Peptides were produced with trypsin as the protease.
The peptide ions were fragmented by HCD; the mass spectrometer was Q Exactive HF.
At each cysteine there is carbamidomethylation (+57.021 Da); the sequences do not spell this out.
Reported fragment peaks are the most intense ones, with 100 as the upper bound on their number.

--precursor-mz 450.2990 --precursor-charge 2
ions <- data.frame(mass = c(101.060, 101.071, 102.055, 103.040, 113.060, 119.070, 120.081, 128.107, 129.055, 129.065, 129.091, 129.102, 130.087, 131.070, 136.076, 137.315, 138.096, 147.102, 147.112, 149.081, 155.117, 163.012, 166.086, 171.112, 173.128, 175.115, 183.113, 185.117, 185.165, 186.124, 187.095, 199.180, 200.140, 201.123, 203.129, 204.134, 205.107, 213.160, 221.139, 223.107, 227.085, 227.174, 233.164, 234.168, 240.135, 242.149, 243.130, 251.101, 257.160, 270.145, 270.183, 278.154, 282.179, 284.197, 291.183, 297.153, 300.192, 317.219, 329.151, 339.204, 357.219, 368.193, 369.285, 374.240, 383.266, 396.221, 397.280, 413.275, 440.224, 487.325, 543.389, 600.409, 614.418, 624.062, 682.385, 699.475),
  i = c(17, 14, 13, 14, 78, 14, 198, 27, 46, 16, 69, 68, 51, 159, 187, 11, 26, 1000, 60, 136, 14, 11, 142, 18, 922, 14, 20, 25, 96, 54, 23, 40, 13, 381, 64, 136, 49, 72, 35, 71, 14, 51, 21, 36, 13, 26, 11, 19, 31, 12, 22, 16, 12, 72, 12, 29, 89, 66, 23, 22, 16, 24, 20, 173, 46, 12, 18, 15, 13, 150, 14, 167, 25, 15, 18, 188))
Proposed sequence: SLVLIGLGK - 99%
Modifications: none
Molecular formula: C42H78N10O11
Precursor mass error: -1.9 ppm
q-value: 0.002
Neutral mass: 898.583 Da
Peak identities: y1-H2O = 129.102 | y1-NH3 = 130.087 | y1 = 147.112 | internal IG = 171.112 | a2 = 173.128 | b2-H2O = 183.113 | internal LV-CO = 185.165 | y2-H2O = 186.124 | internal LI-CO = 199.180 | b2 = 201.123 | y2 = 204.134 | internal LV = 213.160 | internal LI = 227.174 | b3-H2O = 282.179 | internal LIG = 284.197 | b3 = 300.192 | y3 = 317.219 | y4 = 374.240 | internal VLIG = 383.266 | internal LIGL = 397.280 | b4 = 413.275 | y5 = 487.325 | y6 = 600.409 | y7 = 699.475